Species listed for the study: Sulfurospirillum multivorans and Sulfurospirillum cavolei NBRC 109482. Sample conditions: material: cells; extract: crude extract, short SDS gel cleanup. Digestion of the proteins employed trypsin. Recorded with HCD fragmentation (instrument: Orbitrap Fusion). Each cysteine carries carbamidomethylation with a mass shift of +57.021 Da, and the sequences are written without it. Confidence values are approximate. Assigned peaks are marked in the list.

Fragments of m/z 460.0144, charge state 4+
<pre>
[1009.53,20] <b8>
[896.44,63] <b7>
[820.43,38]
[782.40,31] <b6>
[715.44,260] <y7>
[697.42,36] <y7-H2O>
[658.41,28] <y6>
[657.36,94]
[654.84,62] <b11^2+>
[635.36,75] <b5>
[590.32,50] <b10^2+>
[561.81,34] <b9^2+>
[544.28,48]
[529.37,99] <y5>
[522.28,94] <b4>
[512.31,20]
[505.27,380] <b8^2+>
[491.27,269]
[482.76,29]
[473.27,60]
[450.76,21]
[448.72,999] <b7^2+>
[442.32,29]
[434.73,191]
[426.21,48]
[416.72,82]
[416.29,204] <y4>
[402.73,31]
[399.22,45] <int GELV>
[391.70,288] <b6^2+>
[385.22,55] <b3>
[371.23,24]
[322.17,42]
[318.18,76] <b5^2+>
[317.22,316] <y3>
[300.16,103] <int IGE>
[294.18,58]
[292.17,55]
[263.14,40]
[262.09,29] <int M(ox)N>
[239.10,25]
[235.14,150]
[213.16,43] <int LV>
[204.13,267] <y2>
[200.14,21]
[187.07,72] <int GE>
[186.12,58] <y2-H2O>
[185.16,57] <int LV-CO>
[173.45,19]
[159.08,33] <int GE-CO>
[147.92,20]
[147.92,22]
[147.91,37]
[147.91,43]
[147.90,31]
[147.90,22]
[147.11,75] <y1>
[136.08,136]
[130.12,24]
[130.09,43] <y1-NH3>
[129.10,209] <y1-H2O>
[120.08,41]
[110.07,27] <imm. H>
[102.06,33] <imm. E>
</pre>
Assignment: RLDHLM(ox)NLIGELVLGK (confidence 0.99)
Molecular formula: C81H141N23O23S | Bonds covered: 13 of 15 | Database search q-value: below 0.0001 | Residues whose order the peaks leave open: R1-D3